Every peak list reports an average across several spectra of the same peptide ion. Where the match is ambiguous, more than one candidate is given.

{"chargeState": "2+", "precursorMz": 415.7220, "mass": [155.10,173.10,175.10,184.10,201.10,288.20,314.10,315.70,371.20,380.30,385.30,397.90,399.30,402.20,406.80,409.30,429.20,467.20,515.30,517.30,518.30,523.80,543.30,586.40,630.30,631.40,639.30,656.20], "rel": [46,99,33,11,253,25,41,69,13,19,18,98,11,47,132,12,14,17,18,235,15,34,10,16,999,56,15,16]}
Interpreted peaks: y1 at 175.10; y2 at 288.20; y3 at 402.20; y4 at 517.30; y5 at 630.30; y5 2+ at 315.70; b2 at 201.10; b3 at 314.10; b4 at 429.20; a2 at 173.10; precursor-H2O 2+ at 406.80; y4 13C at 518.30; y5 13C at 631.40
Possible peptides:
- AELDNIR - 99%
Formula: C34H59N11O13
From protein: Uncharacterized protein C458.02c (SPAC458.02c, Q9P3W6)
Position in protein: 57-63
Protein's organism: Schizosaccharomyces pombe
Order not fixed by the main ion series: A1-E2

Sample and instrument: The material is from Schizosaccharomyces pombe. Fragment ions were generated by CID. MS2 resolution: low (0.5 m/z tolerance).